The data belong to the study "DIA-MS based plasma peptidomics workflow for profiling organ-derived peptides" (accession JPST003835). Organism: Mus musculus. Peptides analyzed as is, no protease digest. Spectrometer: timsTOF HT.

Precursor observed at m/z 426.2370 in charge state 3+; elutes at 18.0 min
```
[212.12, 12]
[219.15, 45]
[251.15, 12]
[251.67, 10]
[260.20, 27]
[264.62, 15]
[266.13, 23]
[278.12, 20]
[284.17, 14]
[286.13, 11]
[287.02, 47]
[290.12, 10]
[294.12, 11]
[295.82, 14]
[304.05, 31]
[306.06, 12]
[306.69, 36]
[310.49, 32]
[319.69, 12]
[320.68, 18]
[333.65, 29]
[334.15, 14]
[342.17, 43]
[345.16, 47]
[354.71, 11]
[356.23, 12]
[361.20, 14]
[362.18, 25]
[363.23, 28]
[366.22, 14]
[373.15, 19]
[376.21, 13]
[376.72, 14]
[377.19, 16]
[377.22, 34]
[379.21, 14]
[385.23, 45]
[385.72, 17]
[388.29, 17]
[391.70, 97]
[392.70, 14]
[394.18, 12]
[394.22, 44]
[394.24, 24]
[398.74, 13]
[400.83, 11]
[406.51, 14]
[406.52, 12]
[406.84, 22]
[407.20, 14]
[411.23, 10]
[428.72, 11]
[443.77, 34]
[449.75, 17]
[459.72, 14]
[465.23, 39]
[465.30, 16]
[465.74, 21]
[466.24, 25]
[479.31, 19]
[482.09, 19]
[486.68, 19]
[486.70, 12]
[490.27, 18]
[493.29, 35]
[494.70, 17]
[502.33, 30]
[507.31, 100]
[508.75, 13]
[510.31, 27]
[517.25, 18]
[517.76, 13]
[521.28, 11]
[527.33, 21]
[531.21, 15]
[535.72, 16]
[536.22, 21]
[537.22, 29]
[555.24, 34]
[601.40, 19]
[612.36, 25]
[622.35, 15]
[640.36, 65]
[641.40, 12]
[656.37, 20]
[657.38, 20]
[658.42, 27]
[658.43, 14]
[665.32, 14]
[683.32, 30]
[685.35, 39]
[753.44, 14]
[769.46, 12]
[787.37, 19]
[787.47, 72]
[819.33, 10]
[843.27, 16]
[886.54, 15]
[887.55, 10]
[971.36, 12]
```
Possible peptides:
#1 EGGFVEGVNKKL: 0.99
Mods: none
Formula: C57H93N15O18
Calculated monoisotopic mass: 1275.6823 Da
Share of listed intensity explained: 17%
Cleavages seen: 7 of 11
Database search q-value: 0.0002
Species: Mus musculus
Fragment annotation: y2 (260.20) | y3 (388.29) | y4 (502.33) | y4(2+) (251.67) | y5 (601.40) | y6 (658.42) | y7 (787.47) | y7(2+) (394.24) | y8 (886.54) | y8(2+) (443.77) | y6-NH3 (641.40) | y7-H2O (769.46) | y7-H2O(2+) (385.23) | y7-NH3(2+) (385.72) | b4-H2O (373.15)